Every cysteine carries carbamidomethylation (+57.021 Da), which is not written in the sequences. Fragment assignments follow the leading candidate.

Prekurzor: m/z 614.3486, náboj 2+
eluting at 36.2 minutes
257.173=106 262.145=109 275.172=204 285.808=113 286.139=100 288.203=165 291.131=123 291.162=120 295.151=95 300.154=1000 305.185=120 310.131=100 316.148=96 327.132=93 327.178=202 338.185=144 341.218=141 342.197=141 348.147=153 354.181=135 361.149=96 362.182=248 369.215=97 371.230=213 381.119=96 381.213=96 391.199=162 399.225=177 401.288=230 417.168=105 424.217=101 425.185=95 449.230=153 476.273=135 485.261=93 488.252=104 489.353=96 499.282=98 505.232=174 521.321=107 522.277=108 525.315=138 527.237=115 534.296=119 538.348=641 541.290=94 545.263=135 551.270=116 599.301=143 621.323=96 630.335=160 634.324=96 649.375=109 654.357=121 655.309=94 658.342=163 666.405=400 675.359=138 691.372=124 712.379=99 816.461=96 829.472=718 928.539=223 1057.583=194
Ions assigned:
- 288.203: y2 +IR
- 401.288: y3 +L
- 538.348: y4 +H
- 666.405: y5 +Q
- 829.472: y6 +Y
- 928.539: y7 +V
- 1057.583: y8 +E
- 300.154: b3 +GIE
- 399.225: b4 +V
- 521.321: y4-17
- 649.375: y5-17
- 381.213: b4-18
- 371.230: a4
- 391.199: internal VYQ
Possible peptides:
1. GIEVYQHLIR [99%]
Molecular formula: C56H90N16O15
Monoisotopic mass: 1226.6772 Da
Cleavages seen: 7 of 9
Observed mass: 1226.683 Da
Residues the ladder does not order: G1-I2, I9-R10

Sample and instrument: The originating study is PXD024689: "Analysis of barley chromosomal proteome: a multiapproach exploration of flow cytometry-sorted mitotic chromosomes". Sample: Hordeum vulgare. Sample details: strain: Morex. The protease here was trypsin. The peptides were measured on maXis.